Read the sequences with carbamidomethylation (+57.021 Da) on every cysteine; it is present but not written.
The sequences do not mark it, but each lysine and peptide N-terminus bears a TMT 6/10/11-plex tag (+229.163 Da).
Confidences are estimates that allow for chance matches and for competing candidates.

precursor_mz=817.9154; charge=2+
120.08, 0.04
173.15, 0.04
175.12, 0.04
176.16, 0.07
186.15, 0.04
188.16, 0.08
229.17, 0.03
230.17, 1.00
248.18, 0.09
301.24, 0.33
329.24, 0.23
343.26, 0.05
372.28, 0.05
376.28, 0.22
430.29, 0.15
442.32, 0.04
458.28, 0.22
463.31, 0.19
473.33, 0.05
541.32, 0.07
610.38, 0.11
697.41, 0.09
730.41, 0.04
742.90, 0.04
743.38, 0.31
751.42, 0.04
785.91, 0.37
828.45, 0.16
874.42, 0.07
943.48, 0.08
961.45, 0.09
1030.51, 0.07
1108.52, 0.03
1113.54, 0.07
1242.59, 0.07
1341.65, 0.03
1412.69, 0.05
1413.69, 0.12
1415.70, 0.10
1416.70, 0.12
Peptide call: VEM[Oxidation]SDMSFSK - almost certain, 99%
Chemical formula: C64[13C]8H117N13[15N]2O23S2
Precursor error: +4.0 ppm
Share of listed intensity explained: 78%
From protein: Beta-2-microglobulin (B2m, P01887)
Protein positions: 69-78
Species: Mus musculus
Observed mass: 1633.816 Da
Fragment assignments:
- imm. F, 120.08
- cleaved tag, 230.17
- a1, 301.24
- b1, 329.24
- y1, 376.28
- a2, 430.29
- b2, 458.28
- y2, 463.31
- b3-CH4SO, 541.32
- y3, 610.38
- y4, 697.41
- b5-CH4SO, 743.38
- precursor-CH4SO(2+), 785.91
- y5, 828.45
- b6-CH4SO, 874.42
- y6, 943.48
- b7-CH4SO, 961.45
- y7, 1030.51
- b8-CH4SO, 1108.52
- y8-CH4SO, 1113.54
- y9-CH4SO, 1242.59

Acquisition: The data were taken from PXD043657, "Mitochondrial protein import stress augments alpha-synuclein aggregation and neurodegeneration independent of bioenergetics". Sample origin: Mus musculus. Conditions of this sample: material: spinal cord, Triton X-100 insoluble fraction; extract: 0.5% Triton X-100 insoluble fraction. Proteolytic enzyme: trypsin. The mass spectrometer was Orbitrap Fusion Lumos.